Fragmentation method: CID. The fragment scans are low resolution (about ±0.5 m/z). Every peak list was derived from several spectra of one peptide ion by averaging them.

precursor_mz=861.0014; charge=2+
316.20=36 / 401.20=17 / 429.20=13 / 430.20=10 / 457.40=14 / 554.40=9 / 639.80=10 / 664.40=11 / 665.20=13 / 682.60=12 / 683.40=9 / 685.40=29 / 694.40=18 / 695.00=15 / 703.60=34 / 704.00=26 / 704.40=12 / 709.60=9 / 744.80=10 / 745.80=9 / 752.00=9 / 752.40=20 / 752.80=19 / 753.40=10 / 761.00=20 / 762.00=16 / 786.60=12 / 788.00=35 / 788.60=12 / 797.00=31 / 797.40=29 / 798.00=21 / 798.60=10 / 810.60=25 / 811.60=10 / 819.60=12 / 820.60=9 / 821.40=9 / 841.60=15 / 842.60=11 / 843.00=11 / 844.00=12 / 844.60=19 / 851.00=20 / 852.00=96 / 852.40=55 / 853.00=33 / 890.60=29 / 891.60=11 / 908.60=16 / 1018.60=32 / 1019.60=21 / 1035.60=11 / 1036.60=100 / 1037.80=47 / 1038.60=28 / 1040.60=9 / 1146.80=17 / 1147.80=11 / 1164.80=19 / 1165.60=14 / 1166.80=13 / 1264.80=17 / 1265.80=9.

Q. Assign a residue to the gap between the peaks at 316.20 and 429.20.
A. The spacing comes out at 113.00. That corresponds to leucine or isoleucine (L/I), residue mass 113.08.

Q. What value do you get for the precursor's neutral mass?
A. Applying (m/z − 1.00728) × 2 yields 1719.988 Da.

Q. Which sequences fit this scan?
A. AEDIKKPEKPKPAAAK
Probability: 0.99
Other candidates: none found

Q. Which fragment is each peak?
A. b3+ = 316.20, a4+ = 401.20, b4+ = 429.20, y5+ = 457.40, y7-H2O+ = 664.40, y7+ = 682.60, b6+ = 685.40, y13++ = 703.60, y14++ = 761.00, b15++ = 788.00, y8+ = 810.60, y8+ isotope = 811.60, prec-H2O++ = 852.00, y10+ = 1036.60, y11-H2O+ = 1146.80, y11+ = 1164.80, b11+ = 1264.80, b11+ isotope = 1265.80

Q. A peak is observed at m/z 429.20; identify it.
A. The peak at m/z 429.20 is b4+: the first 4 residues (AEDI), charge 1+.